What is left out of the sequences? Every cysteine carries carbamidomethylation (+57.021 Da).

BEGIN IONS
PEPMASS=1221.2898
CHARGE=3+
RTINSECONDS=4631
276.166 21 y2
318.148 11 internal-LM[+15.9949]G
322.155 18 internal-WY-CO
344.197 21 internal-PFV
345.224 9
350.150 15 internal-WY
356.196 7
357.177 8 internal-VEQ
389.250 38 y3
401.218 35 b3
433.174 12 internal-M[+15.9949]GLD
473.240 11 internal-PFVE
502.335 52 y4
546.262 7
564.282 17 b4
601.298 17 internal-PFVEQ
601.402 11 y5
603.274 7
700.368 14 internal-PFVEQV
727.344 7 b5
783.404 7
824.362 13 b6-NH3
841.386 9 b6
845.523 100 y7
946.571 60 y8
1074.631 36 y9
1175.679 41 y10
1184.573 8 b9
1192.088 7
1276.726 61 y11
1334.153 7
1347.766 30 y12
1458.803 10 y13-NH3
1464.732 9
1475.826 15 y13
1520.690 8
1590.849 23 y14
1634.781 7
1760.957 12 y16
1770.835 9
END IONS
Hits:
* TLWYYNPFVEQVTLM[+15.9949]GLDQATTQTPFVLLTR, high, 99%
Calculated mass: 3660.8538 Da
Backbone bonds with an ion: 18 of 30
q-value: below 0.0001
Source protein: Outer-membrane lipoprotein carrier protein (lolA, B6ENN3)
Location: 82-112
Species: Aliivibrio salmonicida
Observed mass: 3660.848 Da

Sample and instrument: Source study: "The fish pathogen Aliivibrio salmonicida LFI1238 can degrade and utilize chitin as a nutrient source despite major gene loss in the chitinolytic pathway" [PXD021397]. Organism of origin: Aliivibrio salmonicida LFI1238. Conditions of this sample: strain: LFI1238; medium: minimal medium with 1% beta-chitin as sole carbon source; time: mid-exponential phase. Proteins were proteolysed with trypsin. Which instrument and fragmentation? Q Exactive and HCD.